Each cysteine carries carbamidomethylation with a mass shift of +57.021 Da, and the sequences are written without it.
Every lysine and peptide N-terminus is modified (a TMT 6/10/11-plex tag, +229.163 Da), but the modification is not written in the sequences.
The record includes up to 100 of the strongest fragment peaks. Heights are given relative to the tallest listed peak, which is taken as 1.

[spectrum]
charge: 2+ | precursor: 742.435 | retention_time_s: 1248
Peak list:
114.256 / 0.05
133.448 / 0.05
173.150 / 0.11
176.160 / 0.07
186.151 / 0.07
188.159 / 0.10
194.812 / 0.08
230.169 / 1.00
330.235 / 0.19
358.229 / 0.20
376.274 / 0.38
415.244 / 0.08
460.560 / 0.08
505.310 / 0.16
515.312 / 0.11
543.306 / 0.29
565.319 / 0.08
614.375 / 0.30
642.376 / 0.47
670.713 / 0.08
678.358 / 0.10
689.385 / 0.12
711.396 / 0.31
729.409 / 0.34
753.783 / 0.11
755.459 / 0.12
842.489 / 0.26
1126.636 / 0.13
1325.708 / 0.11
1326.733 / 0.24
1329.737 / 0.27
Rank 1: QGQVISHEK (prob. 99%)
Theoretical neutral mass: 1482.8560 Da; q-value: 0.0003; From protein: Melanoma inhibitory activity protein 2 (Mia2, Q91ZV0); Location: 1045-1053; Taxon: Mus musculus; Neutral mass: 1482.855 Da
Peak annotations:
230.169 whole tag
642.376 b4
376.274 y1
729.409 y4
711.396 y4-H2O
543.306 b3
842.489 b6
358.229 b1
330.235 a1
505.310 y2
1126.636 y8
755.459 b5
515.312 a3
415.244 b2

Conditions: The study covers Homo sapiens and Mus musculus. Sample details: method: TMT isobaric labelling, high pH reversed-phase fractionation, nanoLC-MS/MS DDA; fraction: fraction 10. Digest: trypsin. The peptide ions were fragmented by HCD.